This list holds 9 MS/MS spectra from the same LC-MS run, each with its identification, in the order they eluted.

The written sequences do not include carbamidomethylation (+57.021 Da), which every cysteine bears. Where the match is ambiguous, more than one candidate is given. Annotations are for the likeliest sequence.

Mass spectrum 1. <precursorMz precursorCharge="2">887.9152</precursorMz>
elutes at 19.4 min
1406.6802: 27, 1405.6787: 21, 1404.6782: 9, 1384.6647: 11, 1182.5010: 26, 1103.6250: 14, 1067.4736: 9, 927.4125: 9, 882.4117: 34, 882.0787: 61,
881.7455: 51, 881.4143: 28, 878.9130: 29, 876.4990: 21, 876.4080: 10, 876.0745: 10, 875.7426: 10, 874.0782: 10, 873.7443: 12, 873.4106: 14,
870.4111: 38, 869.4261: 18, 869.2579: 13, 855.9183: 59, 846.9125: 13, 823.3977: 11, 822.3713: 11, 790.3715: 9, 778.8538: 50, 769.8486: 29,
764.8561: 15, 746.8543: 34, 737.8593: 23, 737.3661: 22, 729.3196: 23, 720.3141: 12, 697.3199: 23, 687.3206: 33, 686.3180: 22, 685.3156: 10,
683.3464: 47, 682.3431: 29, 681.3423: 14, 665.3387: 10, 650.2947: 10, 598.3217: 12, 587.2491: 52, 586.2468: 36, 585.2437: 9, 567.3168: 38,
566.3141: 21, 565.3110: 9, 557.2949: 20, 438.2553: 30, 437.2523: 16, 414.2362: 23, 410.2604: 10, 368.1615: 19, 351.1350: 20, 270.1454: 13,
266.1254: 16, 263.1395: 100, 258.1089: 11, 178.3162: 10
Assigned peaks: 823.3977 -> y14^2+ | 665.3387 -> b5 | 1067.4736 -> b9 | 1182.5010 -> b10 | 729.3196 -> b12^2+ | 778.8538 -> b13^2+ | 822.3713 -> b14^2+ | 720.3141 -> b12-H2O^2+ | 769.8486 -> b13-H2O^2+ | 855.9183 -> parent-CH4SO^2+ | 878.9130 -> parent-H2O^2+
Top candidate: EHRLECGANDM(ox)KVSL, probability 99%

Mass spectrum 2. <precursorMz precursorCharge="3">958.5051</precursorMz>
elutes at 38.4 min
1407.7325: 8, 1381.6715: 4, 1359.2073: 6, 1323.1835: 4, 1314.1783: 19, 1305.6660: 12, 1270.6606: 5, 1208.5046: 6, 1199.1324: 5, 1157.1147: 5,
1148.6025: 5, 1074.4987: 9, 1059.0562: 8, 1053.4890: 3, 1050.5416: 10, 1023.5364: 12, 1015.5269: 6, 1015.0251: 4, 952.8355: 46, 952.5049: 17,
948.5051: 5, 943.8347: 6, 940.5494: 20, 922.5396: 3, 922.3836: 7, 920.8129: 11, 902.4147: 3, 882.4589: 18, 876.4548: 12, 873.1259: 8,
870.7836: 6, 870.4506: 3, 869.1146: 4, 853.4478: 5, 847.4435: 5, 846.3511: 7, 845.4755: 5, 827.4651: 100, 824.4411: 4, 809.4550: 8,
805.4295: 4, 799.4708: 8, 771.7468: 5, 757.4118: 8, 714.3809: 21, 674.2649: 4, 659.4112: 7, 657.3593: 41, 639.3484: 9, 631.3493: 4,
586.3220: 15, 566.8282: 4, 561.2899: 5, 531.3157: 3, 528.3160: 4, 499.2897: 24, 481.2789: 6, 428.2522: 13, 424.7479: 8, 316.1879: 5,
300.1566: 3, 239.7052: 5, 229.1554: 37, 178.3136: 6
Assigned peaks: 229.1554 -> y2 | 316.1879 -> y3 | 561.2899 -> y6 | 757.4118 -> y8 | 1359.2073 -> y26^2+ | 424.7479 -> b7^2+ | 566.8282 -> b9^2+ | 631.3493 -> b10^2+ | 1023.5364 -> b18^2+ | 1059.0562 -> b19^2+ | 1157.1147 -> b21^2+ | 1323.1835 -> b25^2+ | 1015.0251 -> b18-NH3^2+ | 1050.5416 -> b19-NH3^2+ | 1148.6025 -> b21-NH3^2+ | 1199.1324 -> b22-NH3^2+ | 1270.6606 -> b24-H2O^2+ | 1314.1783 -> b25-H2O^2+ | 952.5049 -> parent-H2O^3+ | 952.8355 -> parent-NH3^3+ | 428.2522 -> int SLQV | 1015.5269 -> b18-NH3^2+ 13C
Top candidate: RVVAHREQREGSLQVGNEAPVTGSSPL, probability 90%

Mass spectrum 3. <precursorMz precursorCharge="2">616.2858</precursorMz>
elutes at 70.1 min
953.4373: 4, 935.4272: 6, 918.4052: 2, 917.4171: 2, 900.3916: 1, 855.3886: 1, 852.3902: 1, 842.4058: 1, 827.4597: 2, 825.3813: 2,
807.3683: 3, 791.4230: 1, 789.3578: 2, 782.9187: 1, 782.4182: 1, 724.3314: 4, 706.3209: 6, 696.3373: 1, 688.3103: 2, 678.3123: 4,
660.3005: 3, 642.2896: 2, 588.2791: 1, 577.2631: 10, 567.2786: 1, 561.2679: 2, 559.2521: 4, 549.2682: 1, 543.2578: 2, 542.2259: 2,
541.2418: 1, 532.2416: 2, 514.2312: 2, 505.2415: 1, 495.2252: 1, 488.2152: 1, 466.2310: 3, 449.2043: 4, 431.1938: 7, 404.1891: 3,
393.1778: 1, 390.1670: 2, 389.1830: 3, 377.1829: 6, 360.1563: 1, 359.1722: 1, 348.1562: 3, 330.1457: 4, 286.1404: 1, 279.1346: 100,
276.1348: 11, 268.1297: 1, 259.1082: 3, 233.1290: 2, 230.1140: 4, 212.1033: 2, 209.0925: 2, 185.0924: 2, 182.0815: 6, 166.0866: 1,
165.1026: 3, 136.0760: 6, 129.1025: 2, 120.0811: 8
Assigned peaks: 182.0815 -> y1 | 279.1346 -> y2 | 855.3886 -> y7 | 276.1348 -> b2 | 377.1829 -> b3 | 561.2679 -> b5 | 724.3314 -> b6 | 825.3813 -> b7 | 953.4373 -> b8 | 389.1830 -> y3-H2O | 390.1670 -> y3-NH3 | 259.1082 -> b2-NH3 | 359.1722 -> b3-H2O | 360.1563 -> b3-NH3 | 543.2578 -> b5-H2O | 706.3209 -> b6-H2O | 807.3683 -> b7-H2O | 935.4272 -> b8-H2O | 696.3373 -> a6 | 185.0924 -> int PS | 212.1033 -> int QT-H2O | 230.1140 -> int QT | 268.1297 -> int TPS-H2O | 286.1404 -> int TPS | 330.1457 -> int PSY-H2O | 348.1562 -> int PSY | 393.1778 -> int YTQ | 449.2043 -> int TPSY | 577.2631 -> int PSYTQ | 120.0811 -> imm. F | 136.0760 -> imm. Y
Top candidate: FQTPSYTQPY, probability 99%

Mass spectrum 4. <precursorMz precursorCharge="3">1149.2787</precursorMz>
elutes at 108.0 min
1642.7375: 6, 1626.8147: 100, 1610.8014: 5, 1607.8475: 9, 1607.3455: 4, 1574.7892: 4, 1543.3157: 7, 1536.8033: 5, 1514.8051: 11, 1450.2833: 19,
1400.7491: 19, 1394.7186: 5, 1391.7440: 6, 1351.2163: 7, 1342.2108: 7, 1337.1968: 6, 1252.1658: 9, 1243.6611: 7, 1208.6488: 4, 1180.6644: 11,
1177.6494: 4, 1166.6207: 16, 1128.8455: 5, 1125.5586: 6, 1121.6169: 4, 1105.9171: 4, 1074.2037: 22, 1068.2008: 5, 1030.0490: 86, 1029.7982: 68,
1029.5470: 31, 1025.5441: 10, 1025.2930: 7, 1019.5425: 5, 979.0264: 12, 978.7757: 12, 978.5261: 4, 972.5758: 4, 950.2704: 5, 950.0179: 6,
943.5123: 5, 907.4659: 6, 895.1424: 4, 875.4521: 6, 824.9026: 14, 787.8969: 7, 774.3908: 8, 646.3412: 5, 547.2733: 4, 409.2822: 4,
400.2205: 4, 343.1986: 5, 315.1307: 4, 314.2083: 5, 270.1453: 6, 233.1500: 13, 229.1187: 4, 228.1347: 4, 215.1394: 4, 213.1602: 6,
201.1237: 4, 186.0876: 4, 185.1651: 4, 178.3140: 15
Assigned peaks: 233.1500 -> y2 | 547.2733 -> y5 | 646.3412 -> y6 | 943.5123 -> y9 | 213.1602 -> b2 | 314.2083 -> b3 | 1166.6207 -> b12 | 1536.8033 -> b16 | 1121.6169 -> b22^2+ | 1208.6488 -> b24^2+ | 1252.1658 -> b25^2+ | 1351.2163 -> b27^2+ | 1400.7491 -> b28^2+ | 1450.2833 -> b29^2+ | 1514.8051 -> b30^2+ | 1543.3157 -> b31^2+ | 1607.3455 -> b32^2+ | 215.1394 -> y2-H2O | 343.1986 -> y3-H2O | 400.2205 -> y4-H2O | 1337.1968 -> y26-NH3^2+ | 409.2822 -> b4-H2O | 1243.6611 -> b25-NH3^2+ | 1342.2108 -> b27-H2O^2+ | 1391.7440 -> b28-H2O^2+ | 185.1651 -> a2 | 315.1307 -> int EGQ | 1607.8475 -> b32^2+ 13C
Top candidate: IVTIQGSGSSHVPSVSPPIRIESSSPTVVEGQTL, probability 90%

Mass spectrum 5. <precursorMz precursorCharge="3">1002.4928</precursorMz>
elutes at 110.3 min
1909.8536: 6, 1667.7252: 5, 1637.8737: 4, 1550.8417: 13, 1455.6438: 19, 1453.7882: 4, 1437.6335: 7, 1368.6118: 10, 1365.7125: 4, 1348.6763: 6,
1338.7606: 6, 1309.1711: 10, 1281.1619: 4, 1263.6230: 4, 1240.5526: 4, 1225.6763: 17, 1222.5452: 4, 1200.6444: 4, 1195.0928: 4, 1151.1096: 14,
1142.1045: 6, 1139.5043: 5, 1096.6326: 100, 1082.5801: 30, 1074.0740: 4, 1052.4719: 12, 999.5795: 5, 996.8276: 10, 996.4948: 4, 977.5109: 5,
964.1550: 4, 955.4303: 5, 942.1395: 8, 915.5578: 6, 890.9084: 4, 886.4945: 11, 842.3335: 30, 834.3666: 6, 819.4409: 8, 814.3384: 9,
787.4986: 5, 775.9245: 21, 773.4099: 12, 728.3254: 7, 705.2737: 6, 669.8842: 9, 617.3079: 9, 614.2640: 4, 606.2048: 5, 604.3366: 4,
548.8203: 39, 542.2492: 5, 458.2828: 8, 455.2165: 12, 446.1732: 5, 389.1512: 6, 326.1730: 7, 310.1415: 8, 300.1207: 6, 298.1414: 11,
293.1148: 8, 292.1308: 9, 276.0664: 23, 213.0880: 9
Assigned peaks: 310.1415 -> y2 | 617.3079 -> y5 | 773.4099 -> y6 | 886.4945 -> y7 | 999.5795 -> y8 | 1096.6326 -> y9 | 548.8203 -> y9^2+ | 1225.6763 -> y10 | 1338.7606 -> y11 | 669.8842 -> y11^2+ | 1453.7882 -> y12 | 1550.8417 -> y13 | 775.9245 -> y13^2+ | 1637.8737 -> y14 | 819.4409 -> y14^2+ | 977.5109 -> y17^2+ | 1082.5801 -> y19^2+ | 1151.1096 -> y20^2+ | 1200.6444 -> y21^2+ | 1309.1711 -> y23^2+ | 1365.7125 -> y24^2+ | 964.1550 -> y25^3+ | 276.0664 -> b2 | 389.1512 -> b3 | 446.1732 -> b4 | 606.2048 -> b5 | 705.2737 -> b6 | 842.3335 -> b7 | 1052.4719 -> b9 | 1139.5043 -> b10 | 1240.5526 -> b11 | 1368.6118 -> b12 | 1455.6438 -> b13 | 728.3254 -> b13^2+ | 1667.7252 -> b15 | 834.3666 -> b15^2+ | 890.9084 -> b16^2+ | 1909.8536 -> b17 | 955.4303 -> b17^2+ | 1195.0928 -> b21^2+ | 1263.6230 -> b22^2+ | 1348.6763 -> b24^2+ | 292.1308 -> y2-H2O | 293.1148 -> y2-NH3 | 604.3366 -> y10-H2O^2+ | 1074.0740 -> y19-NH3^2+ | 1142.1045 -> y20-H2O^2+ | 1222.5452 -> b11-H2O | 1437.6335 -> b13-H2O | 814.3384 -> a7 | 996.4948 -> parent-H2O^3+ | 996.8276 -> parent-NH3^3+ | 213.0880 -> int PD | 300.1207 -> int SPD | 326.1730 -> int PDL | 455.2165 -> int PDLE
Top candidate: DCLGCVHPISTQSPDLEPILRHGIQY, probability 99%

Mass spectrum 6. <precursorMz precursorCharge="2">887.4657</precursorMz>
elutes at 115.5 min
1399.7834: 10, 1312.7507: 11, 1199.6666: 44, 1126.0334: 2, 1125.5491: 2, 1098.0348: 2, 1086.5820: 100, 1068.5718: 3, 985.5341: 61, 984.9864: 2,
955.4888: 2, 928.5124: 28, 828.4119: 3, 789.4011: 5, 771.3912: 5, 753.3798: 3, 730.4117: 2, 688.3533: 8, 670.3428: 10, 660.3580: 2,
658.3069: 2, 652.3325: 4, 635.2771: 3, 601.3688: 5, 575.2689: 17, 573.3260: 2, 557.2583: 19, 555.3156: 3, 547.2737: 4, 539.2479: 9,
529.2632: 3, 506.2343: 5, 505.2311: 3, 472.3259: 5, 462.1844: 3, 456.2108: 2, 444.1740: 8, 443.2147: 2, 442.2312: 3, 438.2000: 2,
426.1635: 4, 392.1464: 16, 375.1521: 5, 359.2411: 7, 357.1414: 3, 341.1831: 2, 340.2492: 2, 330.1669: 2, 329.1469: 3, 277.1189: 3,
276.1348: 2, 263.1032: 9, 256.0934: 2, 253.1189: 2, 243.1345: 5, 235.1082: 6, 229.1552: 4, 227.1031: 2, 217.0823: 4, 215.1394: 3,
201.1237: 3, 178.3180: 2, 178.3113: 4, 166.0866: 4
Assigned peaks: 359.2411 -> y3 | 472.3259 -> y4 | 601.3688 -> y5 | 730.4117 -> y6 | 928.5124 -> y8 | 985.5341 -> y9 | 1086.5820 -> y10 | 1199.6666 -> y11 | 1312.7507 -> y12 | 1399.7834 -> y13 | 217.0823 -> b2 | 375.1521 -> b4 | 462.1844 -> b5 | 575.2689 -> b6 | 688.3533 -> b7 | 789.4011 -> b8 | 1068.5718 -> y10-H2O | 256.0934 -> b3-H2O | 357.1414 -> b4-H2O | 444.1740 -> b5-H2O | 557.2583 -> b6-H2O | 670.3428 -> b7-H2O | 771.3912 -> b8-H2O | 828.4119 -> b9-H2O | 547.2737 -> a6 | 660.3580 -> a7 | 201.1237 -> int SL | 215.1394 -> int IT | 243.1345 -> int EI
Top candidate: DTGTSLITGPTEEIRAL, probability 99%

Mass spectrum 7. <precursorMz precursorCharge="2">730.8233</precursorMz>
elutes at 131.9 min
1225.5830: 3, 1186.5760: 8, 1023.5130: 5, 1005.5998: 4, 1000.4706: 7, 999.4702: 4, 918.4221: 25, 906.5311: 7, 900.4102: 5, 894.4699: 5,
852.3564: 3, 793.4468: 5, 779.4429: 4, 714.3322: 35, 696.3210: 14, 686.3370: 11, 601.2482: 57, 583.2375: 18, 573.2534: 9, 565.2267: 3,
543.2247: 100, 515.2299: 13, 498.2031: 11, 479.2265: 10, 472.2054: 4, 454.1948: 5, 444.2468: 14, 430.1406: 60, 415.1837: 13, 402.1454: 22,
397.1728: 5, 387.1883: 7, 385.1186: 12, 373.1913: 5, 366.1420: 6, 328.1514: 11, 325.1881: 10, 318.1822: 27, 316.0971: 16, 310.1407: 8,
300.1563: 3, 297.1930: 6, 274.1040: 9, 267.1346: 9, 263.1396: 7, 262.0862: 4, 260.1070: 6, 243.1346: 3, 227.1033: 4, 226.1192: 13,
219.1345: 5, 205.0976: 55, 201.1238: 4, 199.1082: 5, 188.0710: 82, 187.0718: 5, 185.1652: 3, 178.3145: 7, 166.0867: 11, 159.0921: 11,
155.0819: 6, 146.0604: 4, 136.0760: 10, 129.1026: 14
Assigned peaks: 205.0976 -> y1 | 318.1822 -> y2 | 918.4221 -> y8 | 316.0971 -> b3 | 430.1406 -> b4 | 543.2247 -> b5 | 900.4102 -> y8-H2O | 366.1420 -> b4-CH4SO | 479.2265 -> b5-CH4SO | 852.3564 -> b8-H2O | 402.1454 -> a4 | 515.2299 -> a5 | 274.1040 -> int ESG | 300.1563 -> int GEL | 310.1407 -> int PTE-H2O | 325.1881 -> int NLP | 328.1514 -> int PTE | 387.1883 -> int SGEL | 415.1837 -> int PTES | 472.2054 -> int PTESG | 601.2482 -> int PTESGE | 159.0921 -> imm. W
Top candidate: (pyro)-QGM(ox)NLPTESGELW, probability 90%

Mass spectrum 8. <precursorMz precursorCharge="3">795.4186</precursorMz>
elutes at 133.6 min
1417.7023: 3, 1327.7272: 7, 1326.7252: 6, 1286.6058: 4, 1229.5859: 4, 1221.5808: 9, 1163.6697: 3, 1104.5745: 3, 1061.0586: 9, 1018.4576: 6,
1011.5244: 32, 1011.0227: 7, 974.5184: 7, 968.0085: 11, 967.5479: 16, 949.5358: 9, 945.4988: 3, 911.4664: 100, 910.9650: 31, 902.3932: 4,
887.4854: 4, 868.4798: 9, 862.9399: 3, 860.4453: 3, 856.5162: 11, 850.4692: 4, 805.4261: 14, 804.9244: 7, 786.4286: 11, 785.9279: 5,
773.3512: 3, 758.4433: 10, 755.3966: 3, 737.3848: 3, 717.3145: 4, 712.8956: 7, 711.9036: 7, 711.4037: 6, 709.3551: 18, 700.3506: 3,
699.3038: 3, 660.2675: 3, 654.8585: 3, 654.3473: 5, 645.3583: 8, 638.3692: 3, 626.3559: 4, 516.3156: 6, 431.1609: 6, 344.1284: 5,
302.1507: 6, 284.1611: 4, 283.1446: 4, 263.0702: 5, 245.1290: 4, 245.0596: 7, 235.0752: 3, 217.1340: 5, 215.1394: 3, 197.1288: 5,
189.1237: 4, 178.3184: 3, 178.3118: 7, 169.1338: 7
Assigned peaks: 189.1237 -> y2 | 516.3156 -> y6 | 645.3583 -> y7 | 758.4433 -> y8 | 887.4854 -> y9 | 974.5184 -> y10 | 1221.5808 -> y12 | 1417.7023 -> y14 | 709.3551 -> y14^2+ | 654.3473 -> b6 | 755.3966 -> b7 | 868.4798 -> b8 | 967.5479 -> b9 | 1163.6697 -> b11 | 700.3506 -> y14-H2O^2+ | 737.3848 -> b7-H2O | 850.4692 -> b8-H2O | 949.5358 -> b9-H2O | 626.3559 -> a6 | 284.1611 -> int PVS | 660.2675 -> int PVSCSE
Top candidate: (pyro)-QKLSDVTLVPVSCSELEKAGAGL, probability 99%

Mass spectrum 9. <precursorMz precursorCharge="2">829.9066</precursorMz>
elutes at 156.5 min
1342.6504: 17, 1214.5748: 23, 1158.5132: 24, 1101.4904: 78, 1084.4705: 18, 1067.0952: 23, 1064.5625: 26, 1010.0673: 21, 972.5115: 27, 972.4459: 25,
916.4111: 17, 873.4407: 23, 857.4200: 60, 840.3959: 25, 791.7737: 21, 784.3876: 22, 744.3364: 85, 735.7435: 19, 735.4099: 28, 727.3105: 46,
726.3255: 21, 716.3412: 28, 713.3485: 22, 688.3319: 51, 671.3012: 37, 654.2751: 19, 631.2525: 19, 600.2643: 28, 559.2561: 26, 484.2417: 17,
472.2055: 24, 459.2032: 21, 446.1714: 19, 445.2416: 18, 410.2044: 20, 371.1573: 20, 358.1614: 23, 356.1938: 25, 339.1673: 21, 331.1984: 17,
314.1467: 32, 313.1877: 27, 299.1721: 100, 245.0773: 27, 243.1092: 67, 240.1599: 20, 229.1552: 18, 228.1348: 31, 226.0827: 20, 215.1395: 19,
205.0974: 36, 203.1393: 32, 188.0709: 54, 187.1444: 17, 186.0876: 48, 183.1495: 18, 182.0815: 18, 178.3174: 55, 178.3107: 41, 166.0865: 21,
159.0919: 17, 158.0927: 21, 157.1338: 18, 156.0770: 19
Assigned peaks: 203.1393 -> y2 | 331.1984 -> y3 | 445.2416 -> y4 | 186.0876 -> b2 | 299.1721 -> b3 | 459.2032 -> b4 | 631.2525 -> b6 | 744.3364 -> b7 | 857.4200 -> b8 | 972.4459 -> b9 | 1101.4904 -> b10 | 1214.5748 -> b11 | 313.1877 -> y3-H2O | 784.3876 -> y7-H2O | 726.3255 -> b7-H2O | 727.3105 -> b7-NH3 | 840.3959 -> b8-NH3 | 1084.4705 -> b10-NH3 | 158.0927 -> a2 | 716.3412 -> a7 | 314.1467 -> int NQA | 356.1938 -> int LNQ | 358.1614 -> int IDE | 446.1714 -> int LCDG | 472.2055 -> int DELN
Top candidate: NALCDGLIDELNQAL, probability 99%

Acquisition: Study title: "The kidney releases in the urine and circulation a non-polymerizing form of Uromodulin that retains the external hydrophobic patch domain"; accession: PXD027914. Biological source: Homo sapiens. Recorded for this sample: method: Orbitrap Fusion Lumos, chymotrypsin digest, EThcD. The proteins underwent chymotrypsin digestion. Fragmentation used: HCD.